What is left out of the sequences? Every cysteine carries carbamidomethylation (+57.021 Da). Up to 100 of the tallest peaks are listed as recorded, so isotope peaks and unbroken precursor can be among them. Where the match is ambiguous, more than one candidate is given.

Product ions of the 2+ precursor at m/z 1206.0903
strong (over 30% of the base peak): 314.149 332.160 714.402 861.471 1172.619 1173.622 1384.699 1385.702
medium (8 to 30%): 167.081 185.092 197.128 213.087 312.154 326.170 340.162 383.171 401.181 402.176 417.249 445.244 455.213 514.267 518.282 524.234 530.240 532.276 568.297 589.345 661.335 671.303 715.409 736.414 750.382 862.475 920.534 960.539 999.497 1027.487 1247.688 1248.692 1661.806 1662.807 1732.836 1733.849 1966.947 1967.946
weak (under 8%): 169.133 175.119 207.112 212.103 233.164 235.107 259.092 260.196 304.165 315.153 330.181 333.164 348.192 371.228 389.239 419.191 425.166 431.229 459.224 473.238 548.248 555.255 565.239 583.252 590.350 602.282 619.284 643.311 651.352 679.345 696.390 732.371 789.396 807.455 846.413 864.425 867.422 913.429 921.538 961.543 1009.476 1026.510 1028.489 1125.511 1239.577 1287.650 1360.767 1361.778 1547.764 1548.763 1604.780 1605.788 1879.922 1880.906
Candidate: PSFISFAGGYPDPDVFPVEELK
Assignment confidence: very high, 99%
PTMs: none; Formula: C115H163N23O34; Calculated mass: 2410.1733 Da; Precursor error: -3.0 ppm; Backbone bonds with an ion: 17 of 21; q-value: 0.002; Protein match: Aminotransferase, class I (COPRO5265_0556, B5Y814); Position in protein: 29-50; Neutral mass: 2410.166 Da; Residues the ladder does not order: P1-S2, P13-D14, P17-V18, L21-K22
Marked peaks: b2-H2O = 167.081 | int. PV-CO = 169.133 | b2 = 185.092 | int. PV = 197.128 | int. SF-CO = 207.112 | int. PD = 213.087 | int. SF = 235.107 | int. EE = 259.092 | y2 = 260.196 | a3 = 304.165 | int. PDV = 312.154 | b3-H2O = 314.149 | b3-H2O iso1 = 315.153 | int. PVE = 326.170 | int. SFI-H2O = 330.181 | b3 = 332.160 | b3 iso1 = 333.164 | int. SFI = 348.192 | y3-H2O = 371.228 | y3 = 389.239 | a4 = 417.249 | int. PDPD = 425.166 | b4 = 445.244 | int. PVEE = 455.213 | int. PDVF = 459.224 | int. FPVE = 473.238 | b5-H2O = 514.267 | y4 = 518.282 | int. PDPDV = 524.234 | b5 = 532.276 | int. PVEEL = 568.297 | a6 = 651.352 | b6-H2O = 661.335 | int. PDPDVF = 671.303 | b6 = 679.345 | y6-H2O = 696.390 | y6 = 714.402 | y6 iso1 = 715.409 | b7-H2O = 732.371 | b7 = 750.382 | b8-H2O = 789.396 | b9-H2O = 846.413 | y7 = 861.471 | y7 iso1 = 862.475 | b9 = 864.425 | y8 = 960.539 | y8 iso1 = 961.543 | a10 = 999.497 | b10-H2O = 1009.476 | b10 = 1027.487 | b10 iso1 = 1028.489 | y10 = 1172.619 | y10 iso1 = 1173.622 | b12 = 1239.577 | y11 = 1287.650 | y12 = 1384.699 | y12 iso1 = 1385.702 | y13 = 1547.764 | y13 iso1 = 1548.763 | y14 = 1604.780 | y14 iso1 = 1605.788 | y15 = 1661.806 | y15 iso1 = 1662.807 | y16 = 1732.836 | y16 iso1 = 1733.849 | y17 = 1879.922 | y18 = 1966.947 | y18 iso1 = 1967.946

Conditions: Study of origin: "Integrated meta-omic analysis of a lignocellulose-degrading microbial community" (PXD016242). Conditions of this sample: organism: SEM1b microbial consortium (Ruminiclostridium thermocellum, Coprothermobacter proteolyticus, Methanothermobacter thermautotrophicus and others); material: cells from culture; medium: spruce cellulose medium; time: 13 h. Digestion: trypsin. Instrument: Q Exactive, HCD.